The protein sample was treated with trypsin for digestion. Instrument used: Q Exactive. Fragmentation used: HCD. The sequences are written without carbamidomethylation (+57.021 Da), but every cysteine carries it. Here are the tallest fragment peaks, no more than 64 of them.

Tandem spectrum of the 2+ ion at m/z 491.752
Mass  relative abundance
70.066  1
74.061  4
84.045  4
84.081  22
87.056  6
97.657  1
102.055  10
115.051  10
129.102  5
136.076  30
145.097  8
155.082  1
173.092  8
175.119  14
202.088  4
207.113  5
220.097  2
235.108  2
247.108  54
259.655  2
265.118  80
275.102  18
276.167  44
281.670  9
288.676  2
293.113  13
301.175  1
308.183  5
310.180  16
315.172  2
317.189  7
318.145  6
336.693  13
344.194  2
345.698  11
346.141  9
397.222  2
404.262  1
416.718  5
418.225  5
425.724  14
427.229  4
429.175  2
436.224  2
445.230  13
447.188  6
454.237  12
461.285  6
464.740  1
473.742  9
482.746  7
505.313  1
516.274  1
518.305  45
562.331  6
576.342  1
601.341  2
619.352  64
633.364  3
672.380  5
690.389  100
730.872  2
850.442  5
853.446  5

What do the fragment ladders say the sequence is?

Neutral precursor mass: 981.489 Da, from m/z 491.752 at charge 2+.

Reading the y ions from the C-terminus, with water plus a proton (19.018) as the start:
y1 175.119: +156.101 = R
y2 276.167: +101.048 = T
y(n) 518.305: +242.138 = a gap that fits E + L/I, or K + N (order open)
y(n) 619.352: +101.047 = T
y(n) 690.389: +71.037 = A
y(n) 853.446: +163.057 = Y
What is left from the last y ion to MH+: 129.05 = E

From these steps alone: EYAT(242.138 Da)TR.

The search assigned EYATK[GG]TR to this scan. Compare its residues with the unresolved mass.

- K[GG]: calculated 242.138, observed 242.138
Peptide mass: 981.488 Da (calculated).

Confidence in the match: firm, 99%
Ion assignments: imm. T 74.061, imm. E-H2O 84.045, a1 102.055, imm. Y 136.076, AT-CO internal 145.097, AT-H2O internal 155.082, AT internal 173.092, y1 175.119, YA-CO internal 207.113, YA internal 235.108, a2 265.118, b2-H2O 275.102, y2 276.167, b2 293.113, y4-H2O++ 301.175, y4++ 310.180, y5-H2O++ 336.693, TK[GG] internal 344.194, y5++ 345.698, b3-H2O 346.141, y6-H2O++ 418.225, y6++ 427.229, b4-H2O 447.188, precursor-H2O++ 482.746, ATK[GG]T internal 516.274, y3 518.305, y4-H2O 601.341, y4 619.352, y5-H2O 672.380, y5 690.389, y6 853.446